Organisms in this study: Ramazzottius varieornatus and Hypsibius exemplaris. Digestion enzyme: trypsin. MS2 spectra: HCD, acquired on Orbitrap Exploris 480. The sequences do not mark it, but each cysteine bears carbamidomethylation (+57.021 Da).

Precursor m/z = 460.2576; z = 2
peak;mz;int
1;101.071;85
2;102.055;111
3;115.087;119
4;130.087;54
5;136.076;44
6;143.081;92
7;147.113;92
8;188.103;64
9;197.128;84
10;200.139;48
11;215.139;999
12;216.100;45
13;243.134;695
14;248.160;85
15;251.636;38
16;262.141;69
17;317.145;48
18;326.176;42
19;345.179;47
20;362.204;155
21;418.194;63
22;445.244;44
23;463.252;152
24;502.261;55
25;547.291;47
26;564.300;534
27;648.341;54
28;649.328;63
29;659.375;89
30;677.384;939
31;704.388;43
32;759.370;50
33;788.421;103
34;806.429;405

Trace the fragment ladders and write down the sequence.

Neutral mass 918.501 Da (precursor m/z 460.2576, 2+).

y series, C-terminal residue first, counted from water plus a proton (19.018):
y1 147.113: +128.095 = K
y2 248.160: +101.047 = T
y3 362.204: +114.044 = N
y4 463.252: +101.048 = T
y5 564.300: +101.048 = T
y6 677.384: +113.084 = L/I
y7 806.429: +129.045 = E
From: last y ion; to: whole peptide (MH+); difference: 113.08 = L/I

The peptide comes out as LEITTNTK, calculated mass 918.502 Da. The masses do not tell L from I, so that choice is not read from the ladders.

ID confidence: 99%
Ions assigned: y1 = 147.11, y2 = 248.16, y3 = 362.20, y4 = 463.25, y5 = 564.30, y6 = 677.38, y7 = 806.43, b2 = 243.13, y1-NH3 = 130.09, y3-NH3 = 345.18, y4-H2O = 445.24, y6-H2O = 659.38, y7-H2O = 788.42, a2 = 215.14, internal TN-CO = 188.10, internal TN = 216.10, internal TTN = 317.15, internal TTNT = 418.19, immonium E = 102.06